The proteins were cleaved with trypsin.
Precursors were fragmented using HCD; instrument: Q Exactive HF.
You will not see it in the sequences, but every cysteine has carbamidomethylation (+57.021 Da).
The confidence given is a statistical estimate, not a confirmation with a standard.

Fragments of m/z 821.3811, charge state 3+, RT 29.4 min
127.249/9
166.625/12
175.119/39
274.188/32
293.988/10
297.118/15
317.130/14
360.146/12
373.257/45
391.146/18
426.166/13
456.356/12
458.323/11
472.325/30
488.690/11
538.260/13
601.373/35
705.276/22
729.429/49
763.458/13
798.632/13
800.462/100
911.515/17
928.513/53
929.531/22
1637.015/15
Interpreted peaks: 175.119 is y1+, 274.188 is y2+, 373.257 is y3+, 472.325 is y4+, 601.373 is y5+, 729.429 is y6+, 800.462 is y7+, 928.513 is y8+, 391.146 is b3+, 705.276 is b6+, 317.130 is int. MQG
Possible identities:
1. MMQGQEITEEDNQQAQEVVVR | 99%
Mods: none
Formula: C99H164N30O39S2
Explained intensity: 68%
Cleavages seen: 10 of 20
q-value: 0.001
Measured neutral mass: 2461.121 Da